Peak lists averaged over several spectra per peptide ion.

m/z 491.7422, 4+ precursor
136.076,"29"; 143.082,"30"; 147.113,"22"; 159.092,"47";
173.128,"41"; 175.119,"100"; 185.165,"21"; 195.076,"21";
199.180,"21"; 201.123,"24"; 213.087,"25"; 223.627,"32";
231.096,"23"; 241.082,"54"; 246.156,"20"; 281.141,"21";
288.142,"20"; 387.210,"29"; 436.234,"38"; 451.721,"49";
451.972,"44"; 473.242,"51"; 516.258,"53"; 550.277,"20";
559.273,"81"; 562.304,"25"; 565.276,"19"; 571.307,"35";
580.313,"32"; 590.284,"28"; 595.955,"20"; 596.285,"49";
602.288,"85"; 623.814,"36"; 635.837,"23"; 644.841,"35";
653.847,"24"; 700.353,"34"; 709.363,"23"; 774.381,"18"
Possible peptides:
#1 AAQEEEFSLELRN(+0.98)RDR	0.90
PTMs: deamidation on N13
Molecular formula: C81H130N26O31
Intensity explained: 34%
Bond coverage: 7 of 15
Protein match: RNA polymerase-binding transcription factor DksA (dksA, P0ABS1)
Protein's organism: Escherichia coli
Peak identities:
  143.082 b2
  175.119 y1
  223.627 y3(2+)
  281.141 y4(2+)
  387.210 y9(3+)
  436.234 y10(3+)
  565.276 y13(3+)
  571.307 y9-18(2+)
  580.313 y9(2+)
  644.841 y10-18(2+)
  653.847 y10(2+)
  700.353 y5-17
  709.363 y11-18(2+)
  774.381 y12-17(2+)

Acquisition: The sample analysed here came from Escherichia coli. Fragmentation by HCD.